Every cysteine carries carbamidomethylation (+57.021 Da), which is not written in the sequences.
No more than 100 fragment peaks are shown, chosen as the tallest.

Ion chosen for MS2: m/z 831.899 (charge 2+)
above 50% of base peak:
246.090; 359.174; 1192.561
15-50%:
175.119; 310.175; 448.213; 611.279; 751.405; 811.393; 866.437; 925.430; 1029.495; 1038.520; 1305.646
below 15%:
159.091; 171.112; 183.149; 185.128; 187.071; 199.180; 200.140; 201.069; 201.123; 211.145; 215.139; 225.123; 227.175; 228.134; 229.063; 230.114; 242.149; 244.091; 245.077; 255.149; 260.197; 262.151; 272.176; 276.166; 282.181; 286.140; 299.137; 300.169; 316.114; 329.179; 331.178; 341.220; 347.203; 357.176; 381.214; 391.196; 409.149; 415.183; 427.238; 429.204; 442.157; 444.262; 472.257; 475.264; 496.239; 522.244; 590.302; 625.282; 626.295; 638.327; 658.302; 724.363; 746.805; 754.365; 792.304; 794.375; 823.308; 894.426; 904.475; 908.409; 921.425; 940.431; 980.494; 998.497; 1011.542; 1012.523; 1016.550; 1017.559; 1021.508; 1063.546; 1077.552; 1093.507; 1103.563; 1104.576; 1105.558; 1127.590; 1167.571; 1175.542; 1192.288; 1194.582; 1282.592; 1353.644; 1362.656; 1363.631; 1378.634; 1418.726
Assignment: [Gln->pyro-Glu]-QVVADELNSLYGESR
Match confidence: confident
Next best: none
Mods: cyclisation to pyroglutamate on the N-terminus; Molecular formula: C71H111N19O27; Monoisotopic mass: 1661.7897 Da; Bond coverage: 12 of 14; Observed mass: 1661.783 Da; Order not shown by the fragments: Q1-V3
Peak assignments:
  175.12 y(1)
  262.15 y(2)
  391.20 y(3)
  448.21 y(4)
  611.28 y(5)
  724.36 y(6)
  811.39 y(7)
  925.43 y(8)
  1038.52 y(9)
  1167.57 y(10)
  1282.59 y(11)
  1353.64 y(12)
  310.18 b(3)
  381.21 b(4)
  496.24 b(5)
  625.28 b(6)
  794.38 y(7)-NH3
  908.41 y(8)-NH3
  1021.51 y(9)-NH3
  921.43 b(9)-H2O
  282.18 a(3)
  286.14 internal-VAD
  316.11 internal-ADE
  357.18 internal-ELN
  415.18 internal-VADE

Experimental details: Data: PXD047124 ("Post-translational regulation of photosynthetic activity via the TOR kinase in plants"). Sample from Nicotiana benthamiana. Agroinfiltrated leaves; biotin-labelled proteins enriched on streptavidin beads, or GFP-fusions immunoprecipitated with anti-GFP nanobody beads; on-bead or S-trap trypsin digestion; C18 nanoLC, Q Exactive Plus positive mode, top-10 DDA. Recorded for this sample: material: leaf; treatment: biotin labelling; time: 30 min; extract: streptavidin enrichment of biotinylated proteins. The protease used was trypsin. Fragmentation: HCD.